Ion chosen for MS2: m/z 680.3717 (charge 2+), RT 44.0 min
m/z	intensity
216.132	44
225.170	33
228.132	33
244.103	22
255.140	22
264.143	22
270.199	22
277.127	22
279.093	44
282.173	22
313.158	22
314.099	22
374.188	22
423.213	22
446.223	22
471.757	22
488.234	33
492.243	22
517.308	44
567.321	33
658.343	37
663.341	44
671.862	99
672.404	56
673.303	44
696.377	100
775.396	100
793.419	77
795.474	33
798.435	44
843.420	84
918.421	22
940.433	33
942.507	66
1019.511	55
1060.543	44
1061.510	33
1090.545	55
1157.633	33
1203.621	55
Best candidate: RLAPEFEVAATR
P(correct): 0.99
Modified residues: none | Elemental formula: C60H98N18O18 | Error: -1.3 ppm | Explained intensity: 48% | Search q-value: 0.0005 | Residues the ladder does not order: P4-E5, F6-E7, A9-R12
Annotated peaks:
471.757  b8^2+
517.308  y5
567.321  b5
671.862  p-NH3^2+
696.377  b6-H2O
775.396  y7-H2O
793.419  y7
843.420  b7
942.507  b8
1019.511  y9
1090.545  y10
1203.621  y11

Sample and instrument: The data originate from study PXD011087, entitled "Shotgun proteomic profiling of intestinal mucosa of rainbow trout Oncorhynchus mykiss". The sample comes from Oncorhynchus mykiss. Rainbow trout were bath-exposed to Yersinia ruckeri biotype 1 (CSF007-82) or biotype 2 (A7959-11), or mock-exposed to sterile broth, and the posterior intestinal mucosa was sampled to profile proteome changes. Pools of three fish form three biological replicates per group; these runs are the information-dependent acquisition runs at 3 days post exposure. Recorded for this sample: material: posterior intestinal mucosa; treatment: Yersinia ruckeri biotype 2 (A7959-11) bath exposure; time: 3 days post exposure; extract: FASP tryptic digest. Protein cleavage by trypsin. Acquired on TripleTOF 5600.